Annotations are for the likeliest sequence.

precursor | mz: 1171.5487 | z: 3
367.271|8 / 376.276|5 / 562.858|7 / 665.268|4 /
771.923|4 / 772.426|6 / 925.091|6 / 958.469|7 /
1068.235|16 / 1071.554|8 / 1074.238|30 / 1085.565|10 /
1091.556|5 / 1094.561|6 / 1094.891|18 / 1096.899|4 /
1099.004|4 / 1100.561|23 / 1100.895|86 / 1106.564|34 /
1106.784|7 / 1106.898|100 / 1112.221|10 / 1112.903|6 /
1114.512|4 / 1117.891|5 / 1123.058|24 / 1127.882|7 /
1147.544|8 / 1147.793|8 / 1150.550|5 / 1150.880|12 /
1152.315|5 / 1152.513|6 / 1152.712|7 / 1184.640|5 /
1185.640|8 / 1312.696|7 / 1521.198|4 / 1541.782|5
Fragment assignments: 367.271 y2(2+), 1071.554 b7, 958.469 b6, 562.858 y5(2+), 1312.696 b9, 376.276 y1, 1184.640 b8
Candidate: (tmt)-NEEENILLQNNS(ph)M(ox)S(ph)S(ph)SIYIDK(tmt)K(tmt) (confidence 0.20) or (tmt)-NEEENILLQNNS(ph)M(ox)SS(ph)S(ph)IYIDK(tmt)K(tmt) (confidence 0.20) or (tmt)-NEEENILLQNNS(ph)M(ox)S(ph)SS(ph)IYIDK(tmt)K(tmt) (confidence 0.20) or (tmt)-NEEENILLQNNSM(ox)S(ph)S(ph)S(ph)IYIDK(tmt)K(tmt) (confidence 0.20) or something else (confidence 0.20)

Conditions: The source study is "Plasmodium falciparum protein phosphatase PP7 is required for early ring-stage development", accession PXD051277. Biological source: Plasmodium falciparum 3D7. Sample conditions: strain: 3D7 DiCre PP7-HA:loxP; material: schizonts (saponin-lysed parasite pellet); medium: RPMI 1640 with Albumax II in human erythrocytes; extract: SMOAC phosphopeptide enrichment, basic reversed-phase fractionation; tmt channels: vehicle (DMSO) vs rapamycin-induced PP7 disruption, 5 each; fraction: fraction 4. Proteins were proteolysed with trypsin. Mass spectrometer Orbitrap Eclipse, fragmentation CID.